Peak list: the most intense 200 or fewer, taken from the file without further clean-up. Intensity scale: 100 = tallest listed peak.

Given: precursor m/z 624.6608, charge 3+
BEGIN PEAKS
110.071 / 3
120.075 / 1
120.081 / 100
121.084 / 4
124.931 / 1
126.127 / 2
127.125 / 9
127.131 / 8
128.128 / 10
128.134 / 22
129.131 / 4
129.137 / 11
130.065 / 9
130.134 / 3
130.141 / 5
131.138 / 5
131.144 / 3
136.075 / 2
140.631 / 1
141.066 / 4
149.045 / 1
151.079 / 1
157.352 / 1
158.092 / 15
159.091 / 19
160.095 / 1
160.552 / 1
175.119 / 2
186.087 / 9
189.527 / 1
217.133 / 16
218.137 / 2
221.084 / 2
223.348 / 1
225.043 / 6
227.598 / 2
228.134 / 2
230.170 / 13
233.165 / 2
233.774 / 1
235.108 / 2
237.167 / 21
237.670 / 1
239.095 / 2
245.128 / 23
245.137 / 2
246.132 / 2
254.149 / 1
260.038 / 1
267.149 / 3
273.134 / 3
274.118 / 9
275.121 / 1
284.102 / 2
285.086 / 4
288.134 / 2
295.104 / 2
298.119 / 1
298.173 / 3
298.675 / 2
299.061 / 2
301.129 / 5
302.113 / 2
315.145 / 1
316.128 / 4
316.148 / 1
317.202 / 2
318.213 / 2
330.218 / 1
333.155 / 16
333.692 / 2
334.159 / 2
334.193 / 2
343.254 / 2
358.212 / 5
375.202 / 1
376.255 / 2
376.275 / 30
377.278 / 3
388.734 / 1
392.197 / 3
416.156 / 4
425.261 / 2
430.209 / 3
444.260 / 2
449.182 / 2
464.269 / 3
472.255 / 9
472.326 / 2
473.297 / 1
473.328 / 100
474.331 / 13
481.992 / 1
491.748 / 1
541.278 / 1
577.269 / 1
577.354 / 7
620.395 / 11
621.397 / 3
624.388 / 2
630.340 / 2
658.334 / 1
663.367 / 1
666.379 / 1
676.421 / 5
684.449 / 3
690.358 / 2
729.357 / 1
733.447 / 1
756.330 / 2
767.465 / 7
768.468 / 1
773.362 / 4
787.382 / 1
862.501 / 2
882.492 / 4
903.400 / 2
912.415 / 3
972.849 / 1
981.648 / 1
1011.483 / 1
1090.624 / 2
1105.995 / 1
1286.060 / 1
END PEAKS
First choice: NAFPFINWDFFPK[+229.1629]
Certainty: 99%
Calculated monoisotopic mass: 1870.9609 Da; Intensity explained: 80%; Cleavages seen: 9 of 12; Organism: Mus musculus; Order not shown by the fragments: N1-A2, F5-I6, N7-W8
Fragment assignments: 376.275 -> y1 | 473.328 -> y2 | 237.167 -> y2^2 | 620.395 -> y3 | 767.465 -> y4 | 882.492 -> y5 | 186.087 -> b2 | 333.155 -> b3 | 430.209 -> b4 | 690.358 -> b6 | 315.145 -> b3-H2O | 316.128 -> b3-NH3 | 787.382 -> b7-NH3 | 158.092 -> a2 | 217.133 -> internal FP-CO | 228.134 -> internal IN | 245.128 -> internal FP | 273.134 -> internal NW-CO | 274.118 -> internal WD-CO | 301.129 -> internal NW | 302.113 -> internal WD | 358.212 -> internal PFI | 375.202 -> internal FIN | 392.197 -> internal FPF | 416.156 -> internal NWD | 449.182 -> internal WDF | 472.255 -> internal PFIN | 658.334 -> internal PFINW | 773.362 -> internal PFINWD | 120.081 -> imm. F | 159.091 -> imm. W | 230.170 -> cleaved tag | 126.127 -> reporter | 127.125 -> reporter | 127.131 -> reporter | 128.128 -> reporter | 128.134 -> reporter | 129.131 -> reporter | 129.137 -> reporter | 130.134 -> reporter | 130.141 -> reporter | 131.138 -> reporter | 131.144 -> reporter | 121.084 -> imm. F iso1 | 160.095 -> imm. W iso1 | 218.137 -> internal FP-CO iso1 | 237.670 -> y2^2 iso1 | 246.132 -> internal FP iso1 | 275.121 -> internal WD-CO iso1 | 334.159 -> b3 iso1 | 377.278 -> y1 iso1 | 474.331 -> y2 iso1 | 621.397 -> y3 iso1 | 768.468 -> y4 iso1

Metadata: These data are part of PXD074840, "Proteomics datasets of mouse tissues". Sample from Mus musculus. Sample details: strain: C57BL/6N; sex: male and female mixed in TMT set. The sample was digested using trypsin. Run on Orbitrap Exploris 240, fragmented with HCD.